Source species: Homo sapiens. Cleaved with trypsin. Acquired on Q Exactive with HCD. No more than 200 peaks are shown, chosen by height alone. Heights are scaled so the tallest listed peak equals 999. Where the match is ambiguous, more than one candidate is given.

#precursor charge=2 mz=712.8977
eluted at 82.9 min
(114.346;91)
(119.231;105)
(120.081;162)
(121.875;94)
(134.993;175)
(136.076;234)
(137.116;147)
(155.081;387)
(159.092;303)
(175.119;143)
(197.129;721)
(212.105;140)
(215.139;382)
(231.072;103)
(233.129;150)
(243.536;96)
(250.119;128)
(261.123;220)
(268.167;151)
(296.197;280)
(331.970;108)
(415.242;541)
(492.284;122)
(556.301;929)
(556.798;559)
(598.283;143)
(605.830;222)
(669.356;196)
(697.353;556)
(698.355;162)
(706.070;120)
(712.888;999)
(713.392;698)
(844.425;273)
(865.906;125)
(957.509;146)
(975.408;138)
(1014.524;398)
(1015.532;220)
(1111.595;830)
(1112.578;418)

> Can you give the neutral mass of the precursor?
In daltons, 1423.781, from (m/z − 1.00728) × 2.

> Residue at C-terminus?
Lysine, symbol K.

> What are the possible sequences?
1. LTVPGLSENVPYK[+8.0142] (confidence 0.99)

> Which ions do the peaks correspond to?
415.242 y3 | 844.425 y7 | 957.509 y8 | 1014.524 y9 | 1111.595 y10 | 556.301 y10(2+) | 605.830 y11(2+) | 215.139 b2 | 137.116 y1-18 | 197.129 b2-18 | 296.197 b3-18 | 155.081 PG internal | 233.129 PY-28 internal | 261.123 PY internal | 268.167 PGL internal | 598.283 PGLSEN internal | 136.076 imm(Y) | 556.798 y10(2+) 13C | 1015.532 y9 13C

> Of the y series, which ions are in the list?
y3, y7, y8, y9, y10 and y11.

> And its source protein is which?
Integrin beta-4 (ITGB4, P16144), residues 1701 to 1713.

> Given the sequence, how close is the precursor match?
+0.4 ppm, based on a calculated m/z of 712.8974.